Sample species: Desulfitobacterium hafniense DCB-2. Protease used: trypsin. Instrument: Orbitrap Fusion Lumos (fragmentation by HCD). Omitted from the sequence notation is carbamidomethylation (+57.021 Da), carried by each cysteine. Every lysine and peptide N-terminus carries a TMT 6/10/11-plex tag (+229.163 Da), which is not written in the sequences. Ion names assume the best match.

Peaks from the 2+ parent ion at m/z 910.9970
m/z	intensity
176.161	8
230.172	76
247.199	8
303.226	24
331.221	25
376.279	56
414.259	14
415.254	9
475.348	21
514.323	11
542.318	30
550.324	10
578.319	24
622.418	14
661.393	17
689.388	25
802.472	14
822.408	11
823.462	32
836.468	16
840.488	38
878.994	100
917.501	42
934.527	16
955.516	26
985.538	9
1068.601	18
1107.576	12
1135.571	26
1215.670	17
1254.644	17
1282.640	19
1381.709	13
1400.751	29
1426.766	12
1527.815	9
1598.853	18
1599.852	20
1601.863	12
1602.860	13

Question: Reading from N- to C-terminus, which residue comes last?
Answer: Residue: lysine (K).

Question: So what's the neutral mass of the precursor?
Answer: The expression (m/z − 1.00728) × 2 evaluates to 1819.979 Da.

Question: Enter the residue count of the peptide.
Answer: Its length is 10 residues.

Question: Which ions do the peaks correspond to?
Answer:
| m/z | ion |
|---|---|
| 376.279 | y1 |
| 475.348 | y2 |
| 622.418 | y3 |
| 840.488 | y4 |
| 955.516 | y5 |
| 1068.601 | y6 |
| 1215.670 | y7 |
| 331.221 | b1 |
| 823.462 | y4-17 |
| 1426.766 | y9-64 |
| 414.259 | b2-64 |
| 542.318 | b3-64 |
| 689.388 | b4-64 |
| 802.472 | b5-64 |
| 917.501 | b6-64 |
| 1135.571 | b7-64 |
| 1282.640 | b8-64 |
| 1381.709 | b9-64 |
| 303.226 | a1 |
| 578.319 | a3 |
| 878.994 | precursor-64(2+) |
| 230.172 | intact tag |

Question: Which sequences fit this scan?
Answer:
- TM(+15.99)QFLDW(+31.99)FVK - probable

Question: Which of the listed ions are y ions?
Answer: y1, y2, y3, y4, y5, y6 and y7.

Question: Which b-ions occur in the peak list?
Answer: b1.

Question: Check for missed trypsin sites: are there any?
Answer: The peptide contains none.

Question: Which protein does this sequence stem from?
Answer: Ferritin (Dhaf_2260, B8FST0), residues 116 to 125.